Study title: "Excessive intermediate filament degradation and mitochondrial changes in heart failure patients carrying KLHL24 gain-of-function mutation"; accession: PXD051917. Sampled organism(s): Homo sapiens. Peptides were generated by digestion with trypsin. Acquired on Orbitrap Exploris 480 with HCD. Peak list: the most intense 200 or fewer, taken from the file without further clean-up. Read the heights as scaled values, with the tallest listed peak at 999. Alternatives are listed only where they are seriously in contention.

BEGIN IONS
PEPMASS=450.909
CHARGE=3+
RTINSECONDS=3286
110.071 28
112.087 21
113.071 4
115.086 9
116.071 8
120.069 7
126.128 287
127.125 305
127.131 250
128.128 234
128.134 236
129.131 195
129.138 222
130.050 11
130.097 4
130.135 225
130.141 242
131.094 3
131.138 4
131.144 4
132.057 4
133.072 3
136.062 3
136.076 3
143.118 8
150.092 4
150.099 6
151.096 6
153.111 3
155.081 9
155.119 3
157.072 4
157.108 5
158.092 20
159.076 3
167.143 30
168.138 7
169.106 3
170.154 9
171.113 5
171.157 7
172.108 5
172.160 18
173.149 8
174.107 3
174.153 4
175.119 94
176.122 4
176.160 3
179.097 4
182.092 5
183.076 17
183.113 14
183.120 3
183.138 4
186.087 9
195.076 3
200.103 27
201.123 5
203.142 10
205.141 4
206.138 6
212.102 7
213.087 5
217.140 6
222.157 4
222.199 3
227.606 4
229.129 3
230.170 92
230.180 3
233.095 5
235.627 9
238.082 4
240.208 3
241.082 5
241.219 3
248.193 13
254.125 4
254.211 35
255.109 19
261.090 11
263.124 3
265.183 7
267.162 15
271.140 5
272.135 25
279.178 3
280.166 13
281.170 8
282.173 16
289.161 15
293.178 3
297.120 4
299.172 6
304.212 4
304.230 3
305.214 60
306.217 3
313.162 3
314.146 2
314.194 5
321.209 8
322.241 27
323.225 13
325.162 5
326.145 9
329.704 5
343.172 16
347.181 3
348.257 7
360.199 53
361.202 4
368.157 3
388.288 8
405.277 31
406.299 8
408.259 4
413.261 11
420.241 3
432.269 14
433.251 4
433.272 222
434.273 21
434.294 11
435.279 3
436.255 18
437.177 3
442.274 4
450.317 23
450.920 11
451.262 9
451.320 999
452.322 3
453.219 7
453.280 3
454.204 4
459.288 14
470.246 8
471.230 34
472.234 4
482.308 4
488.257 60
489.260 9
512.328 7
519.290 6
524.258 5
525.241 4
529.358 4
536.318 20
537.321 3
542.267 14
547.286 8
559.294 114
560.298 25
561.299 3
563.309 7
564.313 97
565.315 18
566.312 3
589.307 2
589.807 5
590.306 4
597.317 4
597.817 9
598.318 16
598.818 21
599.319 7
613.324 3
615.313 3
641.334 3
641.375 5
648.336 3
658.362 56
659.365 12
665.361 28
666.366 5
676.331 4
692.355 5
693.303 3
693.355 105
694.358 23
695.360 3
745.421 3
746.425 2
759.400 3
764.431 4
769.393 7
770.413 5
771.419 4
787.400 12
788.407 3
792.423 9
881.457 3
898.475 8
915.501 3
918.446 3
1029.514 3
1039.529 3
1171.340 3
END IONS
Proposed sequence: (tmtpro)-QMEVAQANR, 0.99
Modifications: a TMTpro tag on the N-terminus; Monoisotopic mass: 1349.7046 Da; Bond coverage: 8 of 8; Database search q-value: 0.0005; Protein match: Dynactin subunit 1 (DCTN1, Q14203); Protein positions: 575-583
What each peak is: 127.125 reporter, 126.128 reporter, 127.131 reporter, 130.141 reporter, 128.134 reporter, 128.128 reporter, 130.135 reporter, 129.138 reporter, 433.272 b(1), 129.131 reporter, 559.294 y(5), 693.355 b(3), 564.313 b(2), 175.119 y(1), 488.257 y(4), 305.214 tag ion, 658.362 y(6), 360.199 y(3), 471.230 y(4)-NH3, 405.277 a(1), 665.361 a(3), 200.103 internal AQ, 560.298 y(5) M+1, 272.135 y(2)-NH3, 694.358 b(3) M+1, 434.273 b(1) M+1, 112.087 Imm-R-NH3, 158.092 y(1)-NH3, 536.318 a(2), 565.315 b(2) M+1, 343.172 y(3)-NH3, 289.161 y(2), 542.267 y(5)-NH3, 659.365 y(6) M+1, 787.400 y(7), 261.090 internal ME, 489.260 y(4) M+1, 792.423 b(4), 186.087 internal AN, 143.118 internal VA-CO, 470.246 y(4)-H2O, 547.286 b(2)-NH3, 769.393 y(7)-H2O, 299.172 internal VAQ, 171.113 internal VA, 666.366 a(3) M+1, 172.108 internal AQ-CO, 157.108 y(1)-H2O, 233.095 internal ME-CO, 271.140 internal AQA, 676.331 b(3)-NH3, 361.202 y(3) M+1, 472.234 y(4)-NH3 M+1, 176.122 y(1) M+1, 131.138 reporter, 764.431 a(4), 131.144 reporter, 306.217 tag ion M+1, 435.279 b(1) M+2, 695.360 b(3) M+2, 561.299 y(5) M+2, 641.334 y(6)-NH3, 788.407 y(7) M+1, 537.321 a(2) M+1, 918.446 y(8), 314.146 internal QAN